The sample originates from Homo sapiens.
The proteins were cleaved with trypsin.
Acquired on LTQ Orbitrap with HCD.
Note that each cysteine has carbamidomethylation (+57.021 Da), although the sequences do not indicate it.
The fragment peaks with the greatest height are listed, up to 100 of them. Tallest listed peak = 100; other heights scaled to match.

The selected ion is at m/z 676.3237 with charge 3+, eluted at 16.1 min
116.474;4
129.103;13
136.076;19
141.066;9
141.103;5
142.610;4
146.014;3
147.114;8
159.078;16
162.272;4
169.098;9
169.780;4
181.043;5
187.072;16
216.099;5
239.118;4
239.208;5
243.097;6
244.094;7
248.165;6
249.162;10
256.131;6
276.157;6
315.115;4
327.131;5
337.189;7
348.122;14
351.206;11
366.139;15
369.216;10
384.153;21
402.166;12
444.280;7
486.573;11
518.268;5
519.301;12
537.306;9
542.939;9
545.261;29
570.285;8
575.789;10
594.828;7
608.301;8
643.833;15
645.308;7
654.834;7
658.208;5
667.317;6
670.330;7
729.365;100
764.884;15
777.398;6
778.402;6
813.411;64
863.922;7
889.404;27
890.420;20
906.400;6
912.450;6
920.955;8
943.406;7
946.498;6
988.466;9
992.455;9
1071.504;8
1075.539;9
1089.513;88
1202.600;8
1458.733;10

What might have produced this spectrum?
GEGGTPAPASLPGGSKEEEEK (99%)

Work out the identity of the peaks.
y1-H2O: 129.103
int PA-CO: 141.103
y1: 147.114
a2: 159.078
int PA: 169.098
b2: 187.072
a3: 216.099
b3: 244.094
int GTP: 256.131
y2: 276.157
int PAPA: 337.189
int PASL: 369.216
b5-H2O: 384.153
b5: 402.166
int PAPASL: 537.306
y10^2: 545.261
prec-H2O^3: 670.330
y14^2: 729.365
y15^2: 764.884
y16^2: 813.411
y19-NH3^2: 912.450
y19^2: 920.955
y9: 992.455
y10-H2O: 1071.504
y10: 1089.513
y11: 1202.600